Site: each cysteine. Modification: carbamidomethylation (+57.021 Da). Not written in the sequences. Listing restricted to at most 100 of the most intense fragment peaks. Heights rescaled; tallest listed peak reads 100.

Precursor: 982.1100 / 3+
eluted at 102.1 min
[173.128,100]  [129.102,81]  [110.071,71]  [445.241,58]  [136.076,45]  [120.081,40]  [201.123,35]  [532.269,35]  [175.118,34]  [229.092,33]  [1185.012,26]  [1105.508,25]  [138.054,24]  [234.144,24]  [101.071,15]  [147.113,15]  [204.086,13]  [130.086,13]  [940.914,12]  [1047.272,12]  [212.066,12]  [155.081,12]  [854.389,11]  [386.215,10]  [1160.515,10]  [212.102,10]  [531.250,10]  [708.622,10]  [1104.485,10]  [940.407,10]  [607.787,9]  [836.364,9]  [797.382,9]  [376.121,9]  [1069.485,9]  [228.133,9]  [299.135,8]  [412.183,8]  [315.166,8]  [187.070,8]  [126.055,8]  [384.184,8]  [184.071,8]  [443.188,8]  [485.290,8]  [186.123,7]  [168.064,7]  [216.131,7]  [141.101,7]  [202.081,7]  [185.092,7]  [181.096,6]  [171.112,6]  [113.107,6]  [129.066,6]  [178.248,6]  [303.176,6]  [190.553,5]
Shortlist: {"SLNNFCSQIGDDRPISYCHFSPNSK at M+1": 0.60, "SLNNFCSQ[Deamidated]IGDDRPISYCHFSPNSK": 0.30}
Protein: U4/U6 small nuclear ribonucleoprotein Prp4 (PRPF4, O43172)
Position in protein: 220-244
Organism: Homo sapiens
Peak annotations (first sequence):
imm Q: 101.07
imm H: 110.07
imm F: 120.08
y1-18: 129.10
y1-17: 130.09
imm Y: 136.08
y1: 147.11
internal IG: 171.11
a2: 173.13
internal NS-18: 184.07
internal SP: 185.09
b2: 201.12
internal NS: 202.08
internal PN: 212.10
y2-18: 216.13
internal LN: 228.13
internal NN: 229.09
y2: 234.14
internal SPN: 299.14
b3: 315.17
b4-17: 412.18
y4: 445.24
y5: 532.27
y14(2+): 854.39
b10-17: 1104.49

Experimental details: Organism(s): Homo sapiens. Experimental condition: material: peripheral blood mononuclear cells; treatment: untreated control; extract: nuclear proteins; method: Q Exactive LC-MS/MS. The proteins had been digested by trypsin. MS/MS fragmentation: HCD.